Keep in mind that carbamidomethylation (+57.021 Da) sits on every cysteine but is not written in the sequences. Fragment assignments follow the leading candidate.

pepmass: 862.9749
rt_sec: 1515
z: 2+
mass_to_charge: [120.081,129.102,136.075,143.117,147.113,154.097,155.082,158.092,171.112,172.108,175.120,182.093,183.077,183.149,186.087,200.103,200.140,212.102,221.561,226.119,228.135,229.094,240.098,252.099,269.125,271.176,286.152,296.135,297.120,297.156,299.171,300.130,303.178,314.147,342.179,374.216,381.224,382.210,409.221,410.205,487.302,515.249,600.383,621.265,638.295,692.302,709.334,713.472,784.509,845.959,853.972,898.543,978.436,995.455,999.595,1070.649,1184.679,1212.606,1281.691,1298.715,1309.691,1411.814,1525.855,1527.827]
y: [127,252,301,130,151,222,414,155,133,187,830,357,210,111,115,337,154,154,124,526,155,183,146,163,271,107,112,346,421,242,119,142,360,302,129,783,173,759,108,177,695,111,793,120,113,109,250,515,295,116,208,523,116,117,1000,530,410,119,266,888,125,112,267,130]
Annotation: 175.120 [y1], 303.178 [y2], 374.216 [y3], 487.302 [y4], 600.383 [y5], 713.472 [y6], 784.509 [y7], 898.543 [y8], 999.595 [y9], 1070.649 [y10], 1184.679 [y11], 1298.715 [y12], 1411.814 [y13], 1525.855 [y15], 200.103 [b2], 314.147 [b4], 158.092 [y1-NH3], 286.152 [y2-NH3], 1281.691 [y12-NH3], 182.093 [b2-H2O], 183.077 [b2-NH3], 240.098 [b3-NH3], 296.135 [b4-H2O], 297.120 [b4-NH3], 409.221 [b5-H2O], 410.205 [b5-NH3], 638.295 [b7-NH3], 709.334 [b8-NH3], 995.455 [b11-NH3], 172.108 [a2], 853.972 [prec-H2O(2+)], 143.117 [internal-GI-CO], 171.112 [internal-GI], 186.087 [internal-NA], 200.140 [internal-IN-CO], 228.135 [internal-IN], 229.094 [internal-NN], 299.171 [internal-NAI], 300.130 [internal-NNA], 342.179 [internal-INN]
Best hit: QAGGINNATNAILLAQR
How sure: confident, 99%
Chemical formula: C72H125N25O24 | Theoretical neutral mass: 1723.9329 Da | Explained intensity: 72% | Cleavages seen: 14 of 16 | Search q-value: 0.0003 | Species: Nitrospira moscoviensis | Neutral mass: 1723.935 Da

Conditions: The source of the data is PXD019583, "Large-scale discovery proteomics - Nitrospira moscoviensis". Organism of origin: Nitrospira moscoviensis. The sample: strain: M-1; genome: NZ_CP011801.1; material: cells; medium: NOB mineral salts medium with nitrite; setting: membrane bioreactor, steady state; extract: membrane protein fraction (DDM solubilised). Digestion protease: trypsin. MS instrument: Q Exactive.